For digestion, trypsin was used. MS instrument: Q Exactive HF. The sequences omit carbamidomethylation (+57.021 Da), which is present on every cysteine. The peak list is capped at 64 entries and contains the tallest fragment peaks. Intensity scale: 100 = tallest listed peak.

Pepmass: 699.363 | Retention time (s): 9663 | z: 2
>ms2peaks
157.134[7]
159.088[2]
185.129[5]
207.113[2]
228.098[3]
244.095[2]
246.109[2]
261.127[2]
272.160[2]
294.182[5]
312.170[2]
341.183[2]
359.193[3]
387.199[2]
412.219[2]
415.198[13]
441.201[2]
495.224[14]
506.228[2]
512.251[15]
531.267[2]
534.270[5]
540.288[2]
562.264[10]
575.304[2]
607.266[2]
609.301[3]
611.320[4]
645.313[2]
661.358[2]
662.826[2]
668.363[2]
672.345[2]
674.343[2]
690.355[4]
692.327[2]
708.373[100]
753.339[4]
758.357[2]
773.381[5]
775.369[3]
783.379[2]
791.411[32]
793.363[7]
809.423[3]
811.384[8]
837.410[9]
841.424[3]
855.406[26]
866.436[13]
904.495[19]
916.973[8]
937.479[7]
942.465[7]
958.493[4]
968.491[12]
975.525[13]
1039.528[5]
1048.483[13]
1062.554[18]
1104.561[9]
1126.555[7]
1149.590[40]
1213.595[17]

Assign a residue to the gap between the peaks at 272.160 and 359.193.
Delta = 87.033; match: serine (S) (residue mass 87.032).

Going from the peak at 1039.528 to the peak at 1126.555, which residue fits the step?
For a gap of 87.027, the match is serine (S), with residue mass 87.032.

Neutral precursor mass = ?
The expression (m/z − 1.00728) × 2 evaluates to 1396.711 Da.

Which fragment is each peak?
- y2, 294.182
- y3, 512.251
- y4, 611.320
- y5, 708.373
- y6, 855.406
- y7, 968.491
- y8, 1039.528
- y9, 1126.555
- y10, 1213.595
- b2, 185.129
- b3, 272.160
- b4, 359.193
- b7, 690.355
- y3-NH3, 495.224
- y6-CH4SO, 791.411
- y7-CH4SO, 904.495
- y10-CH4SO, 1149.590
- b4-H2O, 341.183
- b5-H2O, 412.219
- b7-H2O, 672.345
- a2, 157.134
- SSA-H2O internal, 228.098
- SSA internal, 246.109
- LM[Oxidation] internal, 261.127
- PVW[Dioxidation] internal, 415.198
- PVW[Dioxidation]F internal, 562.264

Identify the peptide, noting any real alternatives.
ALSSALM[Oxidation]PVW[Dioxidation]FK
Reliability: probable
Close rivals: none in contention

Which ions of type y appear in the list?
y2, y3, y4, y5, y6, y7, y8, y9 and y10.

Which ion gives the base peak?
The signal at m/z 708.373 corresponds to y5, namely the last 5 residues (PVWFK), charge 1+.

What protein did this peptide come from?
Ubiquinol-cytochrome c reductase (BN1205_082510, B9PTW7, Toxoplasma gondii), residues 40 to 51.